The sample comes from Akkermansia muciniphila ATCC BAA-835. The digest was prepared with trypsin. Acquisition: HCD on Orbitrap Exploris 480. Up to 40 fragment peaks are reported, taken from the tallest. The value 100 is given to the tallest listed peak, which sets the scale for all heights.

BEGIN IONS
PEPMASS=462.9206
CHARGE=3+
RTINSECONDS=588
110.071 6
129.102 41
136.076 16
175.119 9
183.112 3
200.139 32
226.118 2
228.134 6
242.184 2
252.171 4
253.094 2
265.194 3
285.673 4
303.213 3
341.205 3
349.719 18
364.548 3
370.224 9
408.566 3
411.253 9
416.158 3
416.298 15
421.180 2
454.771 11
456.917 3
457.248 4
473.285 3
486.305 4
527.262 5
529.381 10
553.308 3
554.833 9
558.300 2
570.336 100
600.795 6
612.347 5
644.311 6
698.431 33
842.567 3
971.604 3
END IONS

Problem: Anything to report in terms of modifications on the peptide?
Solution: The answer is no.

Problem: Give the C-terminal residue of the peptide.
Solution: That is arginine (R).

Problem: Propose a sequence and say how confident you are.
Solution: YDHEANKLLKR
Probability correct: 0.99
Other possibilities: none close

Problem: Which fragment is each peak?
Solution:
200.139  y3-NH3^2
136.076  immonium Y
416.298  y3
529.381  y4
554.833  y9^2
370.224  y9^3
175.119  y1
110.071  immonium H
612.347  y10^2
486.305  y8^2
457.248  p-NH3^3
408.566  y10^3
303.213  y2
265.194  y4^2
456.917  p-H2O^3
842.567  y7
416.158  b3
971.604  y8
421.180  b7-NH3^2